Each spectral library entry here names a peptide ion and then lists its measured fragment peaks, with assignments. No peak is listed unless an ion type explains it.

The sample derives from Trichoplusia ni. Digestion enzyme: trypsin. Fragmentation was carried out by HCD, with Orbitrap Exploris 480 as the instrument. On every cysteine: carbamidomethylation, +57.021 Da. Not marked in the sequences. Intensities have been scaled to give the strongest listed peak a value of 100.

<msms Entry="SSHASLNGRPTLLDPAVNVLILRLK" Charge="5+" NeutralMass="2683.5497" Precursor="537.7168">
<mz_values>141.102 147.113 169.097 186.123 209.103 214.118 229.118 268.165 284.124 285.156 294.120 312.130 313.186 382.208 383.167 412.611 416.299 452.188 455.728 470.199 481.276 484.835 529.382 534.368 545.773 554.778 565.273 569.887 583.283 594.360 602.315 609.900 611.320 618.414 642.466 667.862 675.927 716.371 725.376 755.550 809.423 854.618 968.661 1067.730 1138.769</mz_values>
<intensity_values>15.89 5.51 34.33 9.42 8.82 15.88 13.70 12.79 13.10 5.11 11.76 28.27 5.56 20.95 22.34 43.80 9.75 6.17 8.25 12.02 27.29 10.38 35.11 20.03 15.93 58.69 6.65 19.70 4.74 6.55 19.24 5.81 100.00 92.82 59.86 18.90 17.75 5.37 45.85 58.35 4.73 17.82 40.04 13.59 7.89</intensity_values>
<label>"PA-28 internal" "y1" "PA internal" "VN-28 internal" "HA internal" "VN internal" "LD internal" "PAV internal" "DPA internal" "LNG internal" "b3-18" "b3" "VNV internal" "PAVN internal" "b4" "y11^3" "y3" "b5-18" "b9^2" "b5" "PAVNV internal" "y8^2" "y4" "y9^2" "b11-18^2" "b11^2" "b6-18" "y10^2" "b6" "PAVNVL internal" "b12-18^2" "y11-17^2" "b12^2" "y11^2" "y5" "b13^2" "y12^2" "b14-18^2" "b14^2" "y6" "b16^2" "y7" "y8" "y9" "y10"</label>
</msms>
How sure: confident

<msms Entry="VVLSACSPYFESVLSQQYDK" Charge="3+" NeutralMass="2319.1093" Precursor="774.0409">
<mz_values>120.081 129.102 130.086 133.043 136.076 147.113 171.149 199.144 201.123 216.098 233.128 261.124 262.139 277.118 312.228 344.156 408.192 425.203 536.235 537.234 553.262 624.266 664.295 681.319 699.351 717.362 768.352 881.437 977.475 980.505 1067.537 1196.587 1322.607 1343.640 1603.767</mz_values>
<intensity_values>92.15 32.73 17.79 13.98 56.96 23.42 51.09 58.10 10.73 11.53 8.69 9.79 17.09 14.47 10.28 12.15 7.70 23.30 10.25 14.20 14.75 9.29 10.84 16.61 10.36 10.22 100.00 88.66 22.83 16.86 29.80 20.53 8.87 12.70 9.16</intensity_values>
<label>"immonium F" "y1-18" "y1-17" "immonium C(cam)" "immonium Y" "y1" "a2" "b2" "LS internal" "SQ internal" "PY-28 internal" "PY internal" "y2" "FE internal" "b3" "SQQ internal" "PYF internal" "y3" "y4-17" "PYFE internal" "y4" "PYFES internal" "y5-17" "y5" "b7-18" "b7" "y6" "y7" "b9" "y8" "y9" "y10" "b12-18" "y11" "y13"</label>
</msms>
How sure: confident

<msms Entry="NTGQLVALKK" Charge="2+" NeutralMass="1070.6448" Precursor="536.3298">
<mz_values>129.102 130.086 147.113 188.103 198.087 199.071 216.098 255.109 275.207 287.135 388.292 401.177 459.328 479.309 527.821 558.397 671.482 799.542 856.561</mz_values>
<intensity_values>75.49 12.88 37.40 71.29 14.09 9.67 67.68 12.99 25.37 10.12 13.09 11.30 44.31 17.53 13.87 33.01 45.12 11.73 100.00</intensity_values>
<label>"y1-18" "y1-17" "y1" "a2" "b2-18" "b2-17" "b2" "b3-18" "y2" "TGQ internal" "y3" "b4" "y4" "y9^2" "precursor-17^2" "y5" "y6" "y7" "y8"</label>
</msms>
How sure: confident